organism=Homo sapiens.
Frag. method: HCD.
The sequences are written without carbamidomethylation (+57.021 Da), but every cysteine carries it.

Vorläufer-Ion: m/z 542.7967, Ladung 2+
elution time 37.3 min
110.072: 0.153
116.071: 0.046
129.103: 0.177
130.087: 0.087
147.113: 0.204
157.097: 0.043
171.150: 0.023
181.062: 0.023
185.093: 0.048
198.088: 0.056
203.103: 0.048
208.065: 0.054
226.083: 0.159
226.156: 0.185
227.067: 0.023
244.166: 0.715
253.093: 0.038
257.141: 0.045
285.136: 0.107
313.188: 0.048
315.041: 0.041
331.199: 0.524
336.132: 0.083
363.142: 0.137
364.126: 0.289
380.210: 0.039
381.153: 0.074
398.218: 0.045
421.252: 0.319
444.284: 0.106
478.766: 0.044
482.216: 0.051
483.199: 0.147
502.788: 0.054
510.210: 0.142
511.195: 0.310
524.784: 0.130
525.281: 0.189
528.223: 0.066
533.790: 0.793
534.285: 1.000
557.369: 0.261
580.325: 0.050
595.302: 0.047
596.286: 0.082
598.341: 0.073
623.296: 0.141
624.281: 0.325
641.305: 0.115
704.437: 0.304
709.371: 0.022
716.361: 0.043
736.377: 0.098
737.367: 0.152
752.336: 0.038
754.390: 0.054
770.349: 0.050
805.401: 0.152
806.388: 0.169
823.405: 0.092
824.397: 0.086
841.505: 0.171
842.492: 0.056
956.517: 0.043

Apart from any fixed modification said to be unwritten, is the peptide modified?
None to report.

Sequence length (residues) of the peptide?
It contains 9 residues.

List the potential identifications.
QDHFLISPK
ID confidence: 99%

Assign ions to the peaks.
147.113 y1; 244.166 y2; 331.199 y3; 444.284 y4; 557.369 y5; 704.437 y6; 421.252 y7²⁺; 956.517 y8; 478.766 y8²⁺; 381.153 b3; 528.223 b4; 641.305 b5; 754.390 b6; 129.103 y1-H2O; 130.087 y1-NH3; 226.156 y2-H2O; 313.188 y3-H2O; 226.083 b2-H2O; 227.067 b2-NH3; 363.142 b3-H2O; 364.126 b3-NH3; 510.210 b4-H2O; 511.195 b4-NH3; 623.296 b5-H2O; 624.281 b5-NH3; 736.377 b6-H2O; 737.367 b6-NH3; 824.397 b7-NH3; 533.790 prec-H2O²⁺; 534.285 prec-NH3²⁺; 157.097 internal SP-CO; 185.093 internal SP; 253.093 internal DH; 257.141 internal HF-CO; 285.136 internal HF; 398.218 internal HFL; 110.072 Imm-H

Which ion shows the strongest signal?
The ion prec-NH3²⁺ gives the peak at m/z 534.285; it corresponds to the whole peptide after loss of ammonia.

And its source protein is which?
Beta-adducin (ADD2, P35612), residues 165 to 173.

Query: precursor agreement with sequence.
Referenced to the computed m/z of 542.7929, the error is +7.0 ppm.